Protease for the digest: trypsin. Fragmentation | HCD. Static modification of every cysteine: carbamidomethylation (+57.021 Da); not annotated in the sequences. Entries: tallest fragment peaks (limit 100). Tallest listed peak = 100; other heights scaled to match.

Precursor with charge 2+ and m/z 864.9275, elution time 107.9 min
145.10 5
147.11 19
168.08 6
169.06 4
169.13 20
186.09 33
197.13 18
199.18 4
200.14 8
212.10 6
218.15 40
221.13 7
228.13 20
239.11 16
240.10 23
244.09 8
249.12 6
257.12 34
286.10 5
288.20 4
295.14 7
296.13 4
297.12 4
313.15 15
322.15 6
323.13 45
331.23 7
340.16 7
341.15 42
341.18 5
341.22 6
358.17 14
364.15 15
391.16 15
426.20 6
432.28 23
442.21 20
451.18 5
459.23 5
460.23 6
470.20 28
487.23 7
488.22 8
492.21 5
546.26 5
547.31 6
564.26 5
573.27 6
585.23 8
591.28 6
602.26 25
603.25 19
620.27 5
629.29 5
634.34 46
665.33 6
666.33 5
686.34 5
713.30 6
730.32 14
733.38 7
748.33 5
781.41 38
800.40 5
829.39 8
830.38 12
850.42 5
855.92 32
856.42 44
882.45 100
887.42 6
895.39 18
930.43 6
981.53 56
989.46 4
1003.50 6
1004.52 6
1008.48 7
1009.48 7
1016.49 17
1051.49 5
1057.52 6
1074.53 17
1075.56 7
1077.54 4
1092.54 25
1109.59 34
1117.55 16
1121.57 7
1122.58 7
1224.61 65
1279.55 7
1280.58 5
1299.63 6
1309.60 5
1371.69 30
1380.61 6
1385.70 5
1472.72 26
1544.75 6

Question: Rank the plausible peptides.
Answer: QGATFDQVTFSDTIAK
Confidence: very high
Other possibilities: none in contention

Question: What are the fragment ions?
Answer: {"y1": 147.11, "y2": 218.15, "y3": 331.23, "y4": 432.28, "y5": 547.31, "y6": 634.34, "y7": 781.41, "y8": 882.45, "y9": 981.53, "y10": 1109.59, "y11": 1224.61, "y12": 1371.69, "y12++": 686.34, "y13": 1472.72, "b2": 186.09, "b3": 257.12, "b4": 358.17, "b6": 620.27, "b7": 748.33, "y2-H2O": 200.14, "y10-NH3": 1092.54, "b2-H2O": 168.08, "b2-NH3": 169.06, "b3-H2O": 239.11, "b3-NH3": 240.10, "b4-H2O": 340.16, "b4-NH3": 341.15, "b5-H2O": 487.23, "b5-NH3": 488.22, "b6-H2O": 602.26, "b6-NH3": 603.25, "b7-H2O": 730.32, "b8-H2O": 829.39, "b8-NH3": 830.38, "b9-H2O": 930.43, "b12-H2O": 1279.55, "b13-H2O": 1380.61, "p-H2O++": 855.92, "p-NH3++": 856.42, "int TF-CO": 221.13, "int QV": 228.13, "int DQ": 244.09, "int TF": 249.12, "int TFD": 364.15, "int FDQ": 391.16, "int TFSD": 451.18, "int TFDQ": 492.21}

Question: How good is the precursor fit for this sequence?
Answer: m/z calculated: 864.9256. Resulting error: +2.2 ppm.

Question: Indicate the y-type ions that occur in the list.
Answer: y1, y2, y3, y4, y5, y6, y7, y8, y9, y10, y11, y12 and y13.

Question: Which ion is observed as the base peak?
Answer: The ion y8 gives the peak at m/z 882.45; it corresponds to the last 8 residues (TFSDTIAK), charge 1+.